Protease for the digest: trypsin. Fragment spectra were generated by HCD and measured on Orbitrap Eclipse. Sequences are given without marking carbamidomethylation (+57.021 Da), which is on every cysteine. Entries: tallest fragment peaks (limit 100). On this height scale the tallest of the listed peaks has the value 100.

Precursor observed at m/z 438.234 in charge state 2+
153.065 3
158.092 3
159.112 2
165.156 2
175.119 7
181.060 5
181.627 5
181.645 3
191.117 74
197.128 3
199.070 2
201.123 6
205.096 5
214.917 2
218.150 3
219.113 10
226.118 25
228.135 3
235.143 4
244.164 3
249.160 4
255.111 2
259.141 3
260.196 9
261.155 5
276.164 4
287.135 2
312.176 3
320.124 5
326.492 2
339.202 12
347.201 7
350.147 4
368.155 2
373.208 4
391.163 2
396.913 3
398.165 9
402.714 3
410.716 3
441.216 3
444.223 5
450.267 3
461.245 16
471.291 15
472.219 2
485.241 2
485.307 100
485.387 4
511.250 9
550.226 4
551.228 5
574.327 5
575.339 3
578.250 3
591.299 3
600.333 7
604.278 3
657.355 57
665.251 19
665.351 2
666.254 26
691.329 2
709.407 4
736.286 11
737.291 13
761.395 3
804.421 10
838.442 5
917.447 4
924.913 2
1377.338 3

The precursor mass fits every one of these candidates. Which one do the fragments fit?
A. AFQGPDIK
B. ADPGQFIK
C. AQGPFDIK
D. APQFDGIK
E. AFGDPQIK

The answer is E.

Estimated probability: 0.98
Peak annotations: y2 = 260.196, y4 = 485.307, y5 = 600.333, y6 = 657.355, y7 = 804.421, y7++ = 402.714, b2 = 219.113, b4 = 391.163, a2 = 191.117, internal FG = 205.096, internal PQ = 226.118, internal FGD = 320.124, internal PQI = 339.202, internal GDPQ = 398.165